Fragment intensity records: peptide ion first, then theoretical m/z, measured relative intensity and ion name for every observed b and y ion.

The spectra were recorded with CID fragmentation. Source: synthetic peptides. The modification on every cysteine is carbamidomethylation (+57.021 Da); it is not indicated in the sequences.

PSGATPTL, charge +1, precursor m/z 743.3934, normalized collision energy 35
233.150: 0.03 [y2+]
242.114: 0.06 [b3+]
313.151: 0.14 [b4+]
330.202: 0.48 [y3+]
414.198: 1.00 [b5+]
431.250: 0.29 [y4+]
511.251: 0.07 [b6+]
559.309: 0.03 [y6+]
612.299: 0.23 [b7+]
646.341: 0.06 [y7+]

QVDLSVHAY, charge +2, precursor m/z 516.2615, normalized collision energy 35
182.081: 0.04 [y1+]
228.134: 0.04 [b2+]
253.118: 0.04 [y2+]
390.177: 0.19 [y3+]
402.698: 0.04 [y7++]
425.725: 0.22 [b8++]
489.246: 0.26 [y4+]
576.278: 1.00 [y5+]
689.362: 0.07 [y6+]
804.389: 0.22 [y7+]

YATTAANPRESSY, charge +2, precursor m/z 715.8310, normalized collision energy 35
235.108: 0.05 [b2+]
336.155: 0.09 [b3+]
437.203: 0.02 [b4+]
462.215: 0.04 [y8++]
473.741: 0.04 [b9++]
485.188: 0.02 [y4+]
497.733: 0.05 [y9++]
508.240: 0.12 [b5+]
538.262: 0.03 [b10++]
548.257: 0.04 [y10++]
598.781: 0.71 [y11++]
625.294: 0.03 [b12++]
634.299: 0.04 [y12++]
641.289: 0.02 [y5+]
693.320: 0.05 [b7+]
923.422: 1.00 [y8+]
994.459: 0.38 [y9+]
1095.506: 0.31 [y10+]
1162.549: 0.02 [b11+]
1196.554: 0.18 [y11+]
1267.591: 0.01 [y12+]

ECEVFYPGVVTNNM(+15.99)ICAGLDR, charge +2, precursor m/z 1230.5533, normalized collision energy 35
460.251: 0.03 [y4+]
518.192: 0.02 [b4+]
531.289: 0.03 [y5+]
665.260: 0.05 [b5+]
691.319: 0.10 [y6+]
804.403: 0.05 [y7+]
816.895: 0.12 [y15++]
828.323: 0.22 [b6+]
898.427: 0.12 [y16++]
925.376: 0.01 [b7+]
951.439: 0.02 [y8+]
971.961: 0.04 [y17++]
982.398: 0.01 [b8+]
1021.495: 0.01 [y18++]
1065.482: 0.06 [y9+]
1081.466: 0.13 [b9+]
1179.525: 0.07 [y10+]
1180.534: 0.15 [b10+]
1280.572: 0.25 [y11+]
1281.582: 0.18 [b11+]
1379.641: 0.27 [y12+]
1395.625: 0.02 [b12+]
1478.709: 0.02 [y13+]
1535.730: 0.03 [y14+]
1632.783: 1.00 [y15+]
1769.787: 0.03 [b15+]
1795.847: 0.16 [y16+]
1942.915: 0.04 [y17+]

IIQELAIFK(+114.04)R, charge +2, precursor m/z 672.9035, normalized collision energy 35
227.175: 0.04 [b2+]
355.234: 0.11 [b3+]
374.727: 0.02 [y5++]
417.257: 0.36 [y2+]
431.269: 0.02 [y6++]
484.277: 0.22 [b4+]
495.790: 0.03 [y7++]
559.819: 0.32 [y8++]
564.325: 1.00 [y3+]
585.848: 0.01 [b9++]
597.361: 0.24 [b5+]
616.362: 0.23 [y9++]
677.409: 0.19 [y4+]
748.446: 0.78 [y5+]
781.482: 0.32 [b7+]
861.531: 0.23 [y6+]
928.550: 0.17 [b8+]
990.573: 0.21 [y7+]
1118.632: 0.13 [y8+]
1170.688: 0.07 [b9+]

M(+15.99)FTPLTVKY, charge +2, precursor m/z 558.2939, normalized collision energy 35
182.081: 0.15 [y1+]
295.111: 0.75 [b2+]
310.176: 0.60 [y2+]
312.192: 0.03 [y5++]
360.718: 0.03 [y6++]
396.159: 0.45 [b3+]
409.245: 0.16 [y3+]
411.242: 0.05 [y7++]
467.757: 0.38 [b8++]
484.776: 0.01 [y8++]
493.212: 0.03 [b4+]
510.292: 0.21 [y4+]
606.296: 0.10 [b5+]
623.376: 0.01 [y5+]
707.343: 0.10 [b6+]
720.429: 1.00 [y6+]
806.412: 0.58 [b7+]
821.477: 0.59 [y7+]
934.507: 0.21 [b8+]
968.545: 0.07 [y8+]

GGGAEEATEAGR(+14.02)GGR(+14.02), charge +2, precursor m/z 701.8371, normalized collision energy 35
243.109: 0.06 [b4+]
246.156: 0.03 [y2+]
303.178: 0.30 [y3+]
365.701: 0.02 [y7++]
372.151: 0.06 [b5+]
416.225: 0.09 [y8++]
451.744: 1.00 [y9++]
473.294: 0.06 [y4+]
501.194: 0.09 [b6+]
516.265: 0.88 [y10++]
530.316: 0.10 [y5+]
572.231: 0.17 [b7+]
579.263: 0.02 [b13++]
580.786: 0.11 [y11++]
601.353: 0.72 [y6+]
607.773: 0.11 [b14++]
616.305: 0.13 [y12++]
644.816: 0.59 [y13++]
673.279: 0.65 [b8+]
730.395: 0.06 [y7+]
802.321: 0.12 [b9+]
831.443: 0.10 [y8+]
873.358: 0.06 [b10+]
902.480: 0.10 [y9+]
930.380: 0.02 [b11+]
1031.523: 0.04 [y10+]
1100.497: 0.15 [b12+]
1157.518: 0.05 [b13+]
1160.565: 0.02 [y11+]
1214.540: 0.26 [b14+]
1231.603: 0.12 [y12+]

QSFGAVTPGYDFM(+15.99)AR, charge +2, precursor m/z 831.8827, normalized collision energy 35
363.166: 0.04 [b3+]
393.191: 0.03 [y3+]
438.189: 0.01 [y7++]
491.225: 0.04 [b5+]
537.240: 0.03 [y9++]
540.260: 0.05 [y4+]
586.774: 0.04 [y10++]
590.293: 0.09 [b6+]
622.292: 0.02 [y11++]
650.803: 0.02 [y12++]
655.287: 0.11 [y5+]
691.341: 0.17 [b7+]
724.337: 0.11 [y13++]
788.394: 0.12 [b8+]
818.350: 0.04 [y6+]
875.372: 0.08 [y7+]
972.424: 1.00 [y8+]
1008.479: 0.04 [b10+]
1073.472: 0.63 [y9+]
1123.505: 0.03 [b11+]
1172.541: 0.17 [y10+]
1243.578: 0.02 [y11+]
1300.599: 0.05 [y12+]
1417.609: 0.03 [b13+]
1447.667: 0.01 [y13+]
1534.699: 0.02 [y14+]

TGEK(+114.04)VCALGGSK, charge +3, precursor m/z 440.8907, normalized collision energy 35
147.113: 0.01 [y1+]
159.076: 0.08 [b2+]
231.140: 0.09 [y5++]
234.145: 0.01 [y2+]
265.632: 0.02 [b4++]
266.658: 0.03 [y6++]
288.119: 0.08 [b3+]
291.166: 0.09 [y3+]
315.166: 0.38 [b5++]
346.673: 0.83 [y7++]
348.188: 1.00 [y4+]
395.182: 0.64 [b6++]
396.208: 0.16 [y8++]
430.700: 0.24 [b7++]
461.272: 0.58 [y5+]
487.242: 0.50 [b8++]
515.753: 0.07 [b9++]
517.277: 0.16 [y9++]
530.257: 0.12 [b4+]
532.309: 0.90 [y6+]
544.264: 0.01 [b10++]
581.798: 0.23 [y10++]
587.780: 0.02 [b11++]
610.309: 0.13 [y11++]
629.325: 0.45 [b5+]
692.340: 0.55 [y7+]
789.356: 0.04 [b6+]
791.408: 0.01 [y8+]
860.393: 0.08 [b7+]